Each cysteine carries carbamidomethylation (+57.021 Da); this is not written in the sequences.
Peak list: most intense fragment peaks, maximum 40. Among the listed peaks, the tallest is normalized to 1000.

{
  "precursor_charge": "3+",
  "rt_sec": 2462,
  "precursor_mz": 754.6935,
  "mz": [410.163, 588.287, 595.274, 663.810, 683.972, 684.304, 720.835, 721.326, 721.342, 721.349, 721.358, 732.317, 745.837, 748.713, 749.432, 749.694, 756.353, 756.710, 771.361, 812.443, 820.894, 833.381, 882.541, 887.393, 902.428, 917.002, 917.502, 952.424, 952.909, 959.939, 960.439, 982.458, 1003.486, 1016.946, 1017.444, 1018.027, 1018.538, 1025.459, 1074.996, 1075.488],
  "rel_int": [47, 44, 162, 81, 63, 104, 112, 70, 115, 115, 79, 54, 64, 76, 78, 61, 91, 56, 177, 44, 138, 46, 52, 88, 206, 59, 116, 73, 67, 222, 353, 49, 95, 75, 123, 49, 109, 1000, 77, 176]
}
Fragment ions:
595.274: y4
663.810: y10++
683.972: y16+++
684.304: y16+++ isotope
720.835: y11++
721.342: y11++ isotope
721.358: b6
771.361: y12++
820.894: y13++
833.381: y6
902.428: y14++
959.939: y15++
960.439: y15++ isotope
1003.486: y8
1016.946: y16-NH3++
1017.444: y16-NH3++ isotope
1025.459: y16++
1074.996: y17++
1075.488: y17++ isotope
Peptide call: LVMDYVTNHWGITHWMMK
Probability: 99%
Calculated mass: 2261.0584 Da
Precursor mass error: +0.1 ppm
Cleavages seen: 11 of 17
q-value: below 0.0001
Order not fixed by the main ion series: H9-W10, G11-I12, T13-H14, W15-K18

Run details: Sample source (organism): Flavobacterium sp. F52. Sample details: strain: DSM2064 (UW101); material: whole cells; medium: minimal A medium with xyloglucan. Digestion of the proteins employed trypsin. Run on Orbitrap Fusion.